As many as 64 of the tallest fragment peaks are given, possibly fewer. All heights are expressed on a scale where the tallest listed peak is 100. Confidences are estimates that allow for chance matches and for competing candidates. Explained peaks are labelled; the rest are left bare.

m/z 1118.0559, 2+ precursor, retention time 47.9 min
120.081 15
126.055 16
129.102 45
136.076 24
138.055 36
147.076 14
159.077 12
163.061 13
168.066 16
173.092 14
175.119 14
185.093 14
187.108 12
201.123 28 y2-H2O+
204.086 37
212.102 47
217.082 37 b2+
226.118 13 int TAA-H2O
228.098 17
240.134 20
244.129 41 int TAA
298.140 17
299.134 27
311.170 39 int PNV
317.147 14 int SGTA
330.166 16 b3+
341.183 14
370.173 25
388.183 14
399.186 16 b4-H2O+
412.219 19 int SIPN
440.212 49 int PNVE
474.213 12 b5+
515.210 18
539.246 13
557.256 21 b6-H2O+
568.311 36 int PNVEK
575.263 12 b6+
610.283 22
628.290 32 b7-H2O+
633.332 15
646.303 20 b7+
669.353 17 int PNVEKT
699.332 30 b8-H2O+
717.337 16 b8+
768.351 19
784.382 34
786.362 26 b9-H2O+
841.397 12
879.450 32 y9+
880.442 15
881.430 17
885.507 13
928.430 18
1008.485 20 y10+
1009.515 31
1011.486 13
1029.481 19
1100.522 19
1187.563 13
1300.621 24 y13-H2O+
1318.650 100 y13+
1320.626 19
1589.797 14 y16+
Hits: {"TDLSGTAASIPNVEKTDGSTASL": "90%"}
Mass error: +2.6 ppm; Explained intensity: 47%; Backbone bonds with an ion: 9 of 22; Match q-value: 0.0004; Measured neutral mass: 2234.097 Da

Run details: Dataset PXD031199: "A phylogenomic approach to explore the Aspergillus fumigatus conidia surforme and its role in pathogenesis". Enzyme: trypsin. Mass spectrometer used: Q Exactive HF.